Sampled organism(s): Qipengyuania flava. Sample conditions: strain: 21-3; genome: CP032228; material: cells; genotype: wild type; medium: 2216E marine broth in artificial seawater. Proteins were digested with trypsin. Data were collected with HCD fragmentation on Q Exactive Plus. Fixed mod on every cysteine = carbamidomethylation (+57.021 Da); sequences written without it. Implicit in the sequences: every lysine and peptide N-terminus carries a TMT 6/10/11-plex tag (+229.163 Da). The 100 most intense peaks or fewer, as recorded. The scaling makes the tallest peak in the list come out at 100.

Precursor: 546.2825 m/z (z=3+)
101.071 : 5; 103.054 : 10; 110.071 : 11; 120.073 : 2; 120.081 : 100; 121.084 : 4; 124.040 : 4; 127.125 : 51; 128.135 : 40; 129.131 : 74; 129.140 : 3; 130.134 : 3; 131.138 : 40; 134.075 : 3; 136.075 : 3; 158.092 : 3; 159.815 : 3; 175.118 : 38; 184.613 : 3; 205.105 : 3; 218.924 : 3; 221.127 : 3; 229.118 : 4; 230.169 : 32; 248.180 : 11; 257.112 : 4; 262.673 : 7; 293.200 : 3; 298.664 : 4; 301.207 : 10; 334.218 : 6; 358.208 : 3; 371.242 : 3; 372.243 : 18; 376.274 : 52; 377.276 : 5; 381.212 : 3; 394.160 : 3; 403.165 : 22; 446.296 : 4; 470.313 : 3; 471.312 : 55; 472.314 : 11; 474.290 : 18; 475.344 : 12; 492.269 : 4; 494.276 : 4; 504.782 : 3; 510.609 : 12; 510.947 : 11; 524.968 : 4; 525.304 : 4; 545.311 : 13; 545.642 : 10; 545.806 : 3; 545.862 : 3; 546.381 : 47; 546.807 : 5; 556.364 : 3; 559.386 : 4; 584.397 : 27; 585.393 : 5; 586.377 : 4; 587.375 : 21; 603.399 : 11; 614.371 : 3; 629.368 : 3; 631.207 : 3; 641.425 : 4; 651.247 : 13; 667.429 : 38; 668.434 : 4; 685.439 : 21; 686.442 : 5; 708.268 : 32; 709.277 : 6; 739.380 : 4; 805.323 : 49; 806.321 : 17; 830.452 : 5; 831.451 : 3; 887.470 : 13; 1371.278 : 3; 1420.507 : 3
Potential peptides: {"AAVITFPGSNCDR": 0.99}
Formula: C67[13C]4H114N19[15N]O22S | Precursor error: +0.9 ppm | Matched intensity: 64% | Organism: Qipengyuania flava | Measured neutral mass: 1635.826 Da | Stretches of unproven order: S9-D12
Peak assignments: 120.081 immonium F; 121.084 immonium F M+1; 127.125 reporter; 128.135 reporter; 129.131 reporter; 129.140 reporter; 130.134 reporter; 131.138 reporter; 158.092 y_1-17; 175.118 y_1; 230.169 tag ion; 301.207 b_1; 372.243 b_2; 394.160 y_7-18^2+; 403.165 y_7^2+; 471.312 b_3; 472.314 b_3 M+1; 584.397 b_4; 651.247 y_5; 667.429 b_5-18; 668.434 b_5-18 M+1; 685.439 b_5; 686.442 b_5 M+1; 708.268 y_6; 709.277 y_6 M+1; 805.323 y_7; 806.321 y_7 M+1